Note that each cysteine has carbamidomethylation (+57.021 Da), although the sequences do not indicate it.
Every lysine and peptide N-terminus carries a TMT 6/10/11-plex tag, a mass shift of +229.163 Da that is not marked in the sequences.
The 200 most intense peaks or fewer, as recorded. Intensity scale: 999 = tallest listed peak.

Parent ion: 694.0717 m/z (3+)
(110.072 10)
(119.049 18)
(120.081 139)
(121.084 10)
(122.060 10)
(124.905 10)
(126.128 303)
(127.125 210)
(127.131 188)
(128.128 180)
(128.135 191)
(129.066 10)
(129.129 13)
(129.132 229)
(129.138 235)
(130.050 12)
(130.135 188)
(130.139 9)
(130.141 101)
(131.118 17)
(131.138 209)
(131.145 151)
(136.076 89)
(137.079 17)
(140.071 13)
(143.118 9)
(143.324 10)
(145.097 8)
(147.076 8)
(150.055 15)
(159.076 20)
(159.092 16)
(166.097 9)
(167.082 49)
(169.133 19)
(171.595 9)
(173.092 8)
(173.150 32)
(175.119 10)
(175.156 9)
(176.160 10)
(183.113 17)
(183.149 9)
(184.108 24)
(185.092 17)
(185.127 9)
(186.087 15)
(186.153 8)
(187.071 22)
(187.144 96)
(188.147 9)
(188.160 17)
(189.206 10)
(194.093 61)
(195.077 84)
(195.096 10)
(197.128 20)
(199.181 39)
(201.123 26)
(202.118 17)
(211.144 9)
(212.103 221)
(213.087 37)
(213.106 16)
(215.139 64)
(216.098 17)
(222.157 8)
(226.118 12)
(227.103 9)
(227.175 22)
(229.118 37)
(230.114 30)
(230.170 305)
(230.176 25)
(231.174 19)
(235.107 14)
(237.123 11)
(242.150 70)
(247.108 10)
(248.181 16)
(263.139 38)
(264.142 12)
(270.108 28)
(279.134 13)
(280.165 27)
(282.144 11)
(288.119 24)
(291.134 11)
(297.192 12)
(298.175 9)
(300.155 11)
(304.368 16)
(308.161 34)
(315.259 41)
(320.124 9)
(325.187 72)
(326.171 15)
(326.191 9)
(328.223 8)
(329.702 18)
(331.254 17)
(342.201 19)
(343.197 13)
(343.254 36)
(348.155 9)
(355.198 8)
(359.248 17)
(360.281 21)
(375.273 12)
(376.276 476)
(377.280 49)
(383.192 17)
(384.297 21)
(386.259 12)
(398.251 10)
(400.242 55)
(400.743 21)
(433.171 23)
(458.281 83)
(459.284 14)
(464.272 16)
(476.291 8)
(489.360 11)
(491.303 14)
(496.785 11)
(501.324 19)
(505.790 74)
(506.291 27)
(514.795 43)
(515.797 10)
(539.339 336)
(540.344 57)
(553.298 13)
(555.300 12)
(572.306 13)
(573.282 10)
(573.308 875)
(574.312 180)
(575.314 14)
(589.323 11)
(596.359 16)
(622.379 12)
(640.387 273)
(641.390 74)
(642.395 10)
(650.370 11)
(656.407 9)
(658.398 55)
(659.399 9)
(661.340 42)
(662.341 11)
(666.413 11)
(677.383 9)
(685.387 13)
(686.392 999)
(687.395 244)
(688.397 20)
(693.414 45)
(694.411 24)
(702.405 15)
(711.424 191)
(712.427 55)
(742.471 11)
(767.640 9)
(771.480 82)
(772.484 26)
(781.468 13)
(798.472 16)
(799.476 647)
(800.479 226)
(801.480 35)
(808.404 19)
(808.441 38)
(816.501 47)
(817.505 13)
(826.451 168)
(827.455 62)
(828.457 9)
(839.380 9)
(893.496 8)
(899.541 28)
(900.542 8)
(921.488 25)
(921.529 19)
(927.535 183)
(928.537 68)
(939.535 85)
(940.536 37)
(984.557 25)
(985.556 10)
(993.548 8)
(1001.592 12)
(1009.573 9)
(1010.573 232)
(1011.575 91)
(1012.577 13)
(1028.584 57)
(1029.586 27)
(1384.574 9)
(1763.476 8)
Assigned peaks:
y1+	376.276
y2+	539.339
y3+	640.387
y4+	711.424
y5+	826.451
y6+	939.535
b1+	343.254
b2+	458.281
b3+	573.308
b4+	686.392
b5+	799.476
b6+	927.535
b7+	1028.584
y1-NH3+	359.248
y3-H2O+	622.379
y4-H2O+	693.414
y5-H2O+	808.441
y6-H2O+	921.529
b3-H2O+	555.300
b5-H2O+	781.468
b7-H2O+	1010.573
a1+	315.259
a4+	658.398
a5+	771.480
a6+	899.541
int. AT-CO	145.097
int. DA-CO	159.076
int. AT	173.092
int. DA	187.071
int. TL-CO	187.144
int. TL-H2O	197.128
int. IL-CO	199.181
int. DI-CO	201.123
int. QT-CO	202.118
int. QT-H2O	212.103
int. TL	215.139
int. IL	227.175
int. DI	229.118
int. QT	230.114
int. LQ	242.150
int. DAT-H2O	270.108
int. DAT	288.119
int. LDA	300.155
int. LQT-H2O	325.187
int. TLL	328.223
int. DIL	342.201
int. LQT	343.197
imm. Y	136.076
intact tag	230.170
reporter	126.128
reporter	127.125
reporter	127.131
reporter	128.128
reporter	128.135
reporter	129.129
reporter	129.132
reporter	129.138
reporter	130.135
reporter	130.139
reporter	130.141
reporter	131.138
reporter	131.145
imm. Y M+1	137.079
int. TL-CO M+1	188.147
int. QT-H2O M+1	213.106
intact tag M+1	231.174
int. LQT-H2O M+1	326.191
y1+ M+1	377.280
b2+ M+1	459.284
y2+ M+1	540.344
b3+ M+1	574.312
b3+ M+2	575.314
y3+ M+1	641.390
y3+ M+2	642.395
a4+ M+1	659.399
b4+ M+1	687.395
b4+ M+2	688.397
y4-H2O+ M+1	694.411
y4+ M+1	712.427
a5+ M+1	772.484
b5+ M+1	800.479
b5+ M+2	801.480
y5+ M+1	827.455
y5+ M+2	828.457
a6+ M+1	900.542
b6+ M+1	928.537
y6+ M+1	940.536
b7-H2O+ M+1	1011.575
b7-H2O+ M+2	1012.577
b7+ M+1	1029.586
Sequence: IDDILQTLLDATYK (secure, 99%)
Intensity explained: 83%
Backbone bonds with an ion: 13 of 13
Organism: Homo sapiens
Order not shown by the fragments: none

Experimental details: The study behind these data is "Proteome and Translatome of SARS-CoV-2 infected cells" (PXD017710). Sample from Homo sapiens. Recorded for this sample: run type: fraction series; material: cells; fraction: 6. The digest was prepared with trypsin. Fragmentation was carried out by HCD, with Q Exactive HF as the instrument.